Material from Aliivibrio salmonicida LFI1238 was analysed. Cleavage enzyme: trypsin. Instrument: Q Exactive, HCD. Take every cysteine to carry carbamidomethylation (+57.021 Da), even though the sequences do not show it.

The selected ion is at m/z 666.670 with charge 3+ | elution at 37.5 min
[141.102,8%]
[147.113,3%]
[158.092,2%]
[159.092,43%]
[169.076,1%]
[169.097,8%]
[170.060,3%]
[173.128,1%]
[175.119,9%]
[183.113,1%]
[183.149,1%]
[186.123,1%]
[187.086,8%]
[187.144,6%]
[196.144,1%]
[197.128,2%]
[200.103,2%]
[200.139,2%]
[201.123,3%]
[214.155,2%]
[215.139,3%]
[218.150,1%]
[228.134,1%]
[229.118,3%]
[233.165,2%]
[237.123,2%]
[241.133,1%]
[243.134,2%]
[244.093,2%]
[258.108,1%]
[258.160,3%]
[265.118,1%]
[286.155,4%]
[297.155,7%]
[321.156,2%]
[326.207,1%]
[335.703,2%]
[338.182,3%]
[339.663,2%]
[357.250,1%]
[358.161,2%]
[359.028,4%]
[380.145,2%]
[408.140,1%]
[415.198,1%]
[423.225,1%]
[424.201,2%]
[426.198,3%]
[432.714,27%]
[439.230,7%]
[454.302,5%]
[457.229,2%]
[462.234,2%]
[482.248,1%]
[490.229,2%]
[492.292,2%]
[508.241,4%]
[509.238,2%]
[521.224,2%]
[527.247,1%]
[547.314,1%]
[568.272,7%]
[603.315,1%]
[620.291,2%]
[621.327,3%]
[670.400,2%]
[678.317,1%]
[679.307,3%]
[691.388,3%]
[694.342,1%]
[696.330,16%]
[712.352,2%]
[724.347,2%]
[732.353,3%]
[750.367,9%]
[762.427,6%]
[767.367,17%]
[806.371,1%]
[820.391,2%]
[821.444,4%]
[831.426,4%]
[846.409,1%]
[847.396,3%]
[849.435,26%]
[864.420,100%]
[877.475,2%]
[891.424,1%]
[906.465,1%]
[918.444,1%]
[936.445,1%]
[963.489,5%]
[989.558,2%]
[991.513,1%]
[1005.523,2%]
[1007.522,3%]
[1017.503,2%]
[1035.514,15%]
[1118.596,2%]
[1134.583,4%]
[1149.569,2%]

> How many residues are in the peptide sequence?
The peptide is 16 residues long.

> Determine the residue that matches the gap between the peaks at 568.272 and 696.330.
With a residue mass of 128.059, glutamine (Q) matches the gap of 128.058.

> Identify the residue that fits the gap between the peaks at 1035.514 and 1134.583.
Observed difference: 99.069. Matching residue: valine (V). Residue mass: 99.068.

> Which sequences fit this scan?
KTYDLEVWVPAQETYR (99%)

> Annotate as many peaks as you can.
864.420 y7
159.092 imm. W
432.714 y7^2+
849.435 b7
767.367 y6
696.330 y5
1035.514 b8
750.367 b6
175.119 y1
141.102 internal PA-CO
169.097 internal PA
568.272 y4
297.155 internal PAQ
439.230 y3
963.489 y8
508.241 b4
286.155 internal VW
1134.583 b9
831.426 b7-H2O
821.444 a7
847.396 y7-NH3
258.160 internal VW-CO
201.123 internal DL-CO
426.198 internal PAQE
1007.522 a8
215.139 internal LE-CO
732.353 b6-H2O
338.182 y2
679.307 y5-NH3
229.118 internal DL
621.327 b5
380.145 internal TYD
243.134 internal LE
490.229 b4-H2O
521.224 internal YDLE
200.103 internal AQ
339.663 y5-H2O^2+
1017.503 b8-H2O
424.201 y7-NH3^2+
197.128 internal VP
1149.569 y9
358.161 internal DLE
237.123 internal TY-CO
457.229 internal DLEV
158.092 y1-NH3
321.156 y2-NH3
258.108 internal QE
846.409 y7-H2O
603.315 b5-H2O
482.248 y8^2+
265.118 internal TY
527.247 internal PAQET
415.198 internal EVW
678.317 y5-H2O

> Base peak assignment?
It is y7 at m/z 864.420: the last 7 residues (PAQETYR), charge 1+.

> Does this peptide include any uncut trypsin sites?
Yes; the enzyme missed 1, after K1.

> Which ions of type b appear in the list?
b4, b5, b6, b7, b8 and b9.